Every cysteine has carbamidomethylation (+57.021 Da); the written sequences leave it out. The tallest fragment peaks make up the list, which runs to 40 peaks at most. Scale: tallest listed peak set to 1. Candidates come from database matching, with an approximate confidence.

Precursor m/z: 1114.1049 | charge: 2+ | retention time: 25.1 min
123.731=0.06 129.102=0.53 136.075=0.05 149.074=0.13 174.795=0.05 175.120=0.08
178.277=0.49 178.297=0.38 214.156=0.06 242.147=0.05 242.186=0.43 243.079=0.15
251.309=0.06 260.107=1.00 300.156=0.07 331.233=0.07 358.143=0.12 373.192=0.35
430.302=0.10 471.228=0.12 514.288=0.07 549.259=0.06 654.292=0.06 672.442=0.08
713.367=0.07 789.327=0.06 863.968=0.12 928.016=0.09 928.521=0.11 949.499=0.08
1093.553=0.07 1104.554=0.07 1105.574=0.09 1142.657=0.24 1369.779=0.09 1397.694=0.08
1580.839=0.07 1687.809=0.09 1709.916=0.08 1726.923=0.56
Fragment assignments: 129.102: y1-H2O; 242.186: int. LK; 243.079: b2-NH3; 260.107: b2; 331.233: y3; 358.143: int. PME; 373.192: b3; 430.302: y4; 471.228: int. PMEI; 672.442: y6; 713.367: int. PEMLNK; 863.968: y15(2+); 928.016: y16(2+); 928.521: y16(2+)+i; 1142.657: y10; 1369.779: y12; 1709.916: y15-NH3; 1726.923: y15
Rank 1: MQLKPMEINPEMLNKVLAK
Confidence: 0.90
Chemical formula: C98H171N25O27S3
Calculated mass: 2226.1938 Da
Explained intensity: 65%
Residues whose order the peaks leave open: M1-Q2, P5-E7, I8-N9, P10-L13, N14-K15, L17-K19

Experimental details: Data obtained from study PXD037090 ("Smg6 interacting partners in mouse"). Species: Mus musculus. The sample: material: chromatoid body from testis; genotype: Smg6 germ-cell conditional knockout (Ngn3-Cre); extract: DDX4 immunoprecipitation (chromatoid body isolation). Cleavage enzyme: trypsin. Measured on LTQ Orbitrap Elite (HCD).